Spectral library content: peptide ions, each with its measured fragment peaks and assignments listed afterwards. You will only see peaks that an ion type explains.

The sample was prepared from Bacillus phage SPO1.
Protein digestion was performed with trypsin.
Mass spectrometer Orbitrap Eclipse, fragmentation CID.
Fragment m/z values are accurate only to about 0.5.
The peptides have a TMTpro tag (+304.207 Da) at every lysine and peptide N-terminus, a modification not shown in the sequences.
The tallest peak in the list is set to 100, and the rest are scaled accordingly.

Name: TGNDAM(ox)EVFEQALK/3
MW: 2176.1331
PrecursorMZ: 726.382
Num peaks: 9
451.1 38 y1
452.1 8 y1 isotope
546.1 3 y2-H2O
564.1 24 y2
565.2 6 y2 isotope
635.2 7 y3
692.2 2 b4
807.6 100 b12++
864.2 50 b13++
Assignment confidence: 0.99

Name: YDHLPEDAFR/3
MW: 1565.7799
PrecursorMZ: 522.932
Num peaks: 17
360.6 80 b3++
367.7 25 y6++
393.1 5 y3
408.2 9 b4-H2O++
417.2 61 b4++
424.1 9 y7++
492.6 2 y8++
508.1 6 y4
583.1 8 b2
587.8 10 b7++
623.2 2 b8++
637.1 3 y5
702.2 2 b3-H2O
720.2 20 b3
721.2 3 b3 isotope
734.0 100 y6
735.1 22 y6 isotope
Assignment confidence: 0.99

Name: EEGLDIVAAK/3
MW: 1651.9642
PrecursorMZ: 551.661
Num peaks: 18
346.6 5 y4++
451.2 47 y1
452.1 9 y1 isotope
481.2 26 b6++
504.2 2 y2-H2O
521.7 2 b7-H2O++
522.2 37 y2
523.3 8 y2 isotope
530.7 97 b7++
566.3 94 b8++
593.2 33 y3
594.3 5 y3 isotope
601.8 100 b9++
692.1 5 y4
693.3 2 y4 isotope
848.2 7 b5
961.1 7 b6
962.2 2 b6 isotope
Assignment confidence: 0.99